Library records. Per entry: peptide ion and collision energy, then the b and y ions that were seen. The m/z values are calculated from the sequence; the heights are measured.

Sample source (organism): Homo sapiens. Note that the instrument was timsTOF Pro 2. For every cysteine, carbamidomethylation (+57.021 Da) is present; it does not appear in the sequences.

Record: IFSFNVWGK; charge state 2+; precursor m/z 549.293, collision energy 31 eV
261.160 187 b2
348.192 463 b3
390.214 999 y3
603.325 340 y5
708.372 638 b6
750.393 515 y6
837.425 434 y7
984.494 306 y8

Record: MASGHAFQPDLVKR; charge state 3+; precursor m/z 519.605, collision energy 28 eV
402.282 758 y3
515.366 482 y4
630.393 815 y5
677.865 999 y12^2
702.303 588 b7
713.383 879 y13^2
727.446 701 y6
830.361 907 b8
855.505 531 y7
1002.573 333 y8
1073.610 574 y9

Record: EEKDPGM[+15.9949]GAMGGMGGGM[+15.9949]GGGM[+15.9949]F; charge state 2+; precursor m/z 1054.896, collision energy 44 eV
484.186 487 y5
502.214 677 b4
745.264 545 y8
802.286 719 y9
803.324 520 b7
990.348 999 y11
1047.369 900 y12
1178.410 595 y13
1306.468 545 y15
1307.506 347 b13

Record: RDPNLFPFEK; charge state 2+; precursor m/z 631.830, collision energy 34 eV
272.135 516 b2
276.155 836 y2
423.224 831 y3
483.231 765 b4
520.277 559 y4
596.315 586 b5
667.345 375 y5
743.383 565 b6
894.472 581 y7
987.505 467 b8
991.525 505 y8
1106.552 500 y9
1116.547 999 b9

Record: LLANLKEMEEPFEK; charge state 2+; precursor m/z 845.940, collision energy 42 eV
423.224 413 y3
520.277 983 y4
525.340 466 b5
649.319 999 y5
653.434 649 b6
778.362 424 y6
782.477 403 b7
909.402 120 y7
1038.445 596 y8
1042.560 398 b9
1166.540 230 y9
1171.603 455 b10
1279.624 398 y10
1393.667 486 y11
1464.704 220 y12

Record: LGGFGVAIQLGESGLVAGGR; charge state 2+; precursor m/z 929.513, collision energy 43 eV
289.162 441 y3
360.199 563 y4
459.267 999 y5
531.293 384 b6
602.330 868 b7
715.414 663 b8
716.405 266 y8
843.472 222 b9
845.448 545 y9
902.469 454 y10
956.556 179 b10
1013.578 310 b11
1015.553 122 y11
1143.612 279 y12
1256.696 44 y13
1327.733 279 y14

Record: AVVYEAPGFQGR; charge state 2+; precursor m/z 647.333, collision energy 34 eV
270.181 486 b3
360.199 522 y3
562.287 444 b5
564.289 379 y5
661.342 630 y6
732.379 75 y7
861.421 999 y8
1024.485 287 y9
1123.553 294 y10

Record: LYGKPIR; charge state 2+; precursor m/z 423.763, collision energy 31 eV
277.155 228 b2
288.203 382 y2
385.256 431 y3
462.271 177 b4
513.351 132 y4
559.324 187 b5
570.372 999 y5
733.436 952 y6

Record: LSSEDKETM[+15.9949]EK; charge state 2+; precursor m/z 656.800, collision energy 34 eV
417.198 999 b4
524.238 726 y4
781.376 790 y6
896.403 872 y7
1025.446 763 y8
1112.478 726 y9
1199.510 472 y10

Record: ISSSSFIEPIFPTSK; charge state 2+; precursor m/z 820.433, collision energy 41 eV
432.245 551 y4
579.314 565 y5
722.372 999 b7
789.451 588 y7
918.493 616 y8
1031.577 215 y9
1178.646 434 y10
1208.620 486 b11
1265.678 476 y11
1352.710 696 y12